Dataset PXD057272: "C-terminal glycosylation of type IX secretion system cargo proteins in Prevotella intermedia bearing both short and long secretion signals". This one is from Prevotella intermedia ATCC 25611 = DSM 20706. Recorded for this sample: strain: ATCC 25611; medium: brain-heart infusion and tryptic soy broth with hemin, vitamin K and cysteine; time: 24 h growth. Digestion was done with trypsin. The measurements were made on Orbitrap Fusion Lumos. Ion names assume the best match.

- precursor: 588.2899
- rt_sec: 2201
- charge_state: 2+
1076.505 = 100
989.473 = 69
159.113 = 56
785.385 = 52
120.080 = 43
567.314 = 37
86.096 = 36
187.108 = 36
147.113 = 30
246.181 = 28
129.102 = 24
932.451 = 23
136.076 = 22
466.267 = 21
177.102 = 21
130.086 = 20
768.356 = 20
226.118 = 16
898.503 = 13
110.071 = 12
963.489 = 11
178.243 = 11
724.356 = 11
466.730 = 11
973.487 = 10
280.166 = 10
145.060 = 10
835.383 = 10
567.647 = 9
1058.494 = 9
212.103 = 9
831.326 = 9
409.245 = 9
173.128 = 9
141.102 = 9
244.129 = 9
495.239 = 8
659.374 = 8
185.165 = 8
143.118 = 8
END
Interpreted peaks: y1 +K = 147.113, y2 +V = 246.181, y3 +Y = 409.245, y4 +G = 466.267, y5 +T = 567.314, y6 +W[+31.9898] = 785.385, y7 +F = 932.451, y7(2+) = 466.730, y8 +G = 989.473, y8(2+) = 495.239, y9 +S = 1076.505, b2 +VS = 187.108, b3 +G = 244.129, y1-H2O = 129.102, y1-NH3 = 130.086, y6-NH3 = 768.356, y9-H2O = 1058.494, b3-H2O = 226.118, a2 = 159.113, internal-SG = 145.060, Imm-F = 120.080, Imm-Y = 136.076
Likeliest peptide: VSGFW[+31.9898]TGYVK
ID confidence: fairly high, 90%
Calculated mass: 1174.5659 Da
Neutral mass: 1174.565 Da